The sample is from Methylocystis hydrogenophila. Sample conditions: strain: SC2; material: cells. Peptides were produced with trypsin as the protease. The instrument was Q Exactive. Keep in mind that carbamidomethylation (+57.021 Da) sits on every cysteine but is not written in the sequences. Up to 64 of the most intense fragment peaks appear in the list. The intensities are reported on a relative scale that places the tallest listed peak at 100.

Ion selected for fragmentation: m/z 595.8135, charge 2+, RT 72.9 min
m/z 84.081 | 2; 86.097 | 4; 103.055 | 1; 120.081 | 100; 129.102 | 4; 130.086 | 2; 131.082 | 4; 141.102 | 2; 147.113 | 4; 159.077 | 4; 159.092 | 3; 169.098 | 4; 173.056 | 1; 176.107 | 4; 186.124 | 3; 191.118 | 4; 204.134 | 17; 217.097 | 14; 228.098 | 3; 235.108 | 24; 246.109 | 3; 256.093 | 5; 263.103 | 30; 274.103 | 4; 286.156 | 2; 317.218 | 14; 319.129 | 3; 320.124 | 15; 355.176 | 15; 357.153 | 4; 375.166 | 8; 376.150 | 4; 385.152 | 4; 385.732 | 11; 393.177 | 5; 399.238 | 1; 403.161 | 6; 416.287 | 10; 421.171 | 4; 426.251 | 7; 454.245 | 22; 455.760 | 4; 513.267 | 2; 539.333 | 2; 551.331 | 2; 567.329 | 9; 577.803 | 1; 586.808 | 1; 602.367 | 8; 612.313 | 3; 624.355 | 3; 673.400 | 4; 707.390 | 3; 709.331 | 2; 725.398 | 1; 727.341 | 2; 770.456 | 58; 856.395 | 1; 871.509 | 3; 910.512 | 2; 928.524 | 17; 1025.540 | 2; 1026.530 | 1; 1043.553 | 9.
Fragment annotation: y1 147.113 | y2 204.134 | y3 317.218 | y4 416.287 | y5 602.367 | y6 673.400 | y7 770.456 | y7(2+) 385.732 | y8 871.509 | y9 928.524 | y10 1043.553 | b2 263.103 | b3 320.124 | b4 421.171 | y1-H2O 129.102 | y1-NH3 130.086 | y2-H2O 186.124 | y9-H2O 910.512 | y9-H2O(2+) 455.760 | y10-H2O 1025.540 | y10-NH3 1026.530 | b4-H2O 403.161 | b8-H2O 856.395 | a2 235.108 | a4 393.177 | prec-H2O(2+) 586.808 | internal GT-CO 131.082 | internal PA-CO 141.102 | internal GT 159.077 | internal PA 169.098 | internal DG 173.056 | internal DGT-H2O 256.093 | internal DGT 274.103 | internal WV 286.156 | internal PAW 355.176 | internal WVI 399.238 | internal PAWV 454.245 | internal PAWVI 567.329 | internal PAWVIG 624.355 | imm(K-NH3) 84.081 | imm(L/I) 86.097 | imm(F) 120.081 | imm(W) 159.092
Shortlist:
1. FDGTPAWVIGK 0.99
Modifications: none; Molecular formula: C57H83N13O15; Theoretical neutral mass: 1189.6132 Da; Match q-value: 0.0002; Neutral mass: 1189.612 Da; Stretches of unproven order: none